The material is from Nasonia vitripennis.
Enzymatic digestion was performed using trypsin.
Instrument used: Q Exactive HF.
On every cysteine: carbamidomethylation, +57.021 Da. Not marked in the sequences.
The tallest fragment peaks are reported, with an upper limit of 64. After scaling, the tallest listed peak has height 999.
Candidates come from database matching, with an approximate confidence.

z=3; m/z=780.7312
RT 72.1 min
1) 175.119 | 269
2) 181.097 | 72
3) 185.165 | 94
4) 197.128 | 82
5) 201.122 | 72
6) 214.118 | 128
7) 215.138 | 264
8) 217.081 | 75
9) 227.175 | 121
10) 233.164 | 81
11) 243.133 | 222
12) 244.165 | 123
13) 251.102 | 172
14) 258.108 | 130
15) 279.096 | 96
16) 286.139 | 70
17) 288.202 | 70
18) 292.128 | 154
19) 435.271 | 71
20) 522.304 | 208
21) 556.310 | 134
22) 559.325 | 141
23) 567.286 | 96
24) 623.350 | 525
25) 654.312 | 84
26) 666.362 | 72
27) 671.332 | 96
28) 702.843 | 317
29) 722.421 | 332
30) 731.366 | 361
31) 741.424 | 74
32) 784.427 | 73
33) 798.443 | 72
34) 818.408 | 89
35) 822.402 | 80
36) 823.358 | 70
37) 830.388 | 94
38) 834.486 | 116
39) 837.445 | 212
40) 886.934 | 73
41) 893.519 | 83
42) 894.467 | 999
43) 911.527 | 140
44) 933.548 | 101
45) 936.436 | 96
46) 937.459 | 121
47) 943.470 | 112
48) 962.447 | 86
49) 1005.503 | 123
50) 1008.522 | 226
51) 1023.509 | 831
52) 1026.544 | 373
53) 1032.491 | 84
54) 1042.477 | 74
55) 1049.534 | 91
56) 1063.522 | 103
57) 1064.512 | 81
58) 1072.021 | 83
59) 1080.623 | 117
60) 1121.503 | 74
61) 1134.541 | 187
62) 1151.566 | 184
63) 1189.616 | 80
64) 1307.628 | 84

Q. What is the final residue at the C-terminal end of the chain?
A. R = arginine.

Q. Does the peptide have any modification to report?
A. The answer is no.

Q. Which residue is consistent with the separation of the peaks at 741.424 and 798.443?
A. Between the peaks lies a gap of 57.019, matching glycine (G), for which the residue mass is 57.021.

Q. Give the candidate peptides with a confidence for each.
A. ELLKQEGIDYQEGDVTSFIR
ID confidence: very high

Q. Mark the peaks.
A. 175.119 [y1]; 201.122 [VT internal]; 215.138 [a2]; 227.175 [LL internal]; 243.133 [b2]; 251.102 [DY-CO internal]; 258.108 [QE internal]; 279.096 [DY internal]; 286.139 [GID internal]; 288.202 [y2]; 292.128 [YQ internal]; 435.271 [y3]; 522.304 [y4]; 567.286 [y10-H2O 2+]; 623.350 [y5]; 722.421 [y6]; 741.424 [b6]; 798.443 [b7]; 837.445 [y7]; 893.519 [b8-H2O]; 894.467 [y8]; 911.527 [b8]; 1005.503 [y9-H2O]; 1008.522 [b9-H2O]; 1023.509 [y9]; 1026.544 [b9]; 1049.534 [y18 2+]; 1134.541 [y10-NH3]; 1151.566 [y10]; 1189.616 [b10]

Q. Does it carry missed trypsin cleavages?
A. Cleavage did not occur after K4; the total is 1.

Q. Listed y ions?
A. y1, y2, y3, y4, y5, y6, y7, y8, y9, y10 and y18.